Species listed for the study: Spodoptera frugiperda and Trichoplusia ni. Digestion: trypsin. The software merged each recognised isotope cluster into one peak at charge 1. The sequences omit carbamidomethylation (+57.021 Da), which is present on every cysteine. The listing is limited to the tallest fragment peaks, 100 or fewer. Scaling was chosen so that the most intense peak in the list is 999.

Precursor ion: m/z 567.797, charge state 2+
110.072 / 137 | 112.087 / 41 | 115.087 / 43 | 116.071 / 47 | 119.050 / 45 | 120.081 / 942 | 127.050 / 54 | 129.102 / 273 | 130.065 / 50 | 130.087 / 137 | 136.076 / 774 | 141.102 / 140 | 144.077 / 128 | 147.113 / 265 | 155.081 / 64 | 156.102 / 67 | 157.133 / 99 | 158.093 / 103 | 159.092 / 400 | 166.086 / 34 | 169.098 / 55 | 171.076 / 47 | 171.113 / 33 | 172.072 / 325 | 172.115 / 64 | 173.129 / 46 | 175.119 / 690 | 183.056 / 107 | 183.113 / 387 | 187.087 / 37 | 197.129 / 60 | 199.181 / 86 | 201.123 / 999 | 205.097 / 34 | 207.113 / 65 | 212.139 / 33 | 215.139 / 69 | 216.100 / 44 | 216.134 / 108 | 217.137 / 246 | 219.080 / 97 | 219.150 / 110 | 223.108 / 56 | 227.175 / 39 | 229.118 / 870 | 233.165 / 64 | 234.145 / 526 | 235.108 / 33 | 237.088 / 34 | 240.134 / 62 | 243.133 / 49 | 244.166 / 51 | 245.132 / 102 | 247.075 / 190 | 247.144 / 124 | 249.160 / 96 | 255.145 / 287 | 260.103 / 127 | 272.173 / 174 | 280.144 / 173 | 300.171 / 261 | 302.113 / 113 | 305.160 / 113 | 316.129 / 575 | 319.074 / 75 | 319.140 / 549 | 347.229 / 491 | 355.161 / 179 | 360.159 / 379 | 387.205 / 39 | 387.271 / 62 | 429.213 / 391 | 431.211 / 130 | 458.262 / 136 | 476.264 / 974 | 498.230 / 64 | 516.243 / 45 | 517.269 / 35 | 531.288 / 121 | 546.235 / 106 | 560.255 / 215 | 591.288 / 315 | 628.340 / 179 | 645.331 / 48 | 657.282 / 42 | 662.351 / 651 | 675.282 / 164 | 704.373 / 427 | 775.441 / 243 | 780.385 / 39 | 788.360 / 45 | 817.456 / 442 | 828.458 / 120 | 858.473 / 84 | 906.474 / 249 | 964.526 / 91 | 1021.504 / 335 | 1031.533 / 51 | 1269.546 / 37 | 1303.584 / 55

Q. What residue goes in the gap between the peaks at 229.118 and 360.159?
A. Measured gap 131.041 versus residue mass 131.040: a match to methionine (M).

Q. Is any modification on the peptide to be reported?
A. None.

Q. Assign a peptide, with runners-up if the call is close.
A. IDMLWEISK, probability 99%

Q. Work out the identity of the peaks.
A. 147.113 is y1 | 234.145 is y2 | 347.229 is y3 | 662.351 is y5 | 775.441 is y6 | 906.474 is y7 | 1021.504 is y8 | 229.118 is b2 | 360.159 is b3 | 788.360 is b6 | 129.102 is y1-H2O | 130.087 is y1-NH3 | 216.134 is y2-H2O | 458.262 is y4-H2O | 201.123 is a2 | 429.213 is int(LWE) | 431.211 is int(MLW) | 516.243 is int(WEIS) | 546.235 is int(DMLW) | 560.255 is int(MLWE) | 159.092 is imm W

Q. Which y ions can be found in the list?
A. y1, y2, y3, y5, y6, y7 and y8.